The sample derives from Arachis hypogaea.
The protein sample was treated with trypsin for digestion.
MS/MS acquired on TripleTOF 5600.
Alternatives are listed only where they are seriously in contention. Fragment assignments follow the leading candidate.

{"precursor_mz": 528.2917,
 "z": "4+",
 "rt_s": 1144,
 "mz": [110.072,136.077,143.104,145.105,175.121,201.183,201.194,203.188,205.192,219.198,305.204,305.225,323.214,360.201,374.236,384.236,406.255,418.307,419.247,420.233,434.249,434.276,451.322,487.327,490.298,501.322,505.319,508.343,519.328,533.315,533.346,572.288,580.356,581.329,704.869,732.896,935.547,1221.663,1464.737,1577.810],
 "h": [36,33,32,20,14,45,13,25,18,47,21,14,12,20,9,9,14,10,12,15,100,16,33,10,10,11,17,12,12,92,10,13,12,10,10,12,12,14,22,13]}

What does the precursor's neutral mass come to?
M = (m/z − 1.00728) × 4 = 2109.138 Da.

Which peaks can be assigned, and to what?
451.322 = y1 +K[+304.2054]; 580.356 = y2 +E; 1221.663 = y7; 1464.737 = y10 +GDA; 732.896 = y10^2; 1577.810 = y11 +L; 434.249 = b1 +[+304.2054]-E; 533.315 = b2 +V; 406.255 = a1; 505.319 = a2

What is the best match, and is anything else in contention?
[+304.2054]-EVLGDAENLREEK[+304.2054] [99%]

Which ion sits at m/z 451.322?
The peak at m/z 451.322 belongs to y1, i.e. the last residue (K), charge 1+.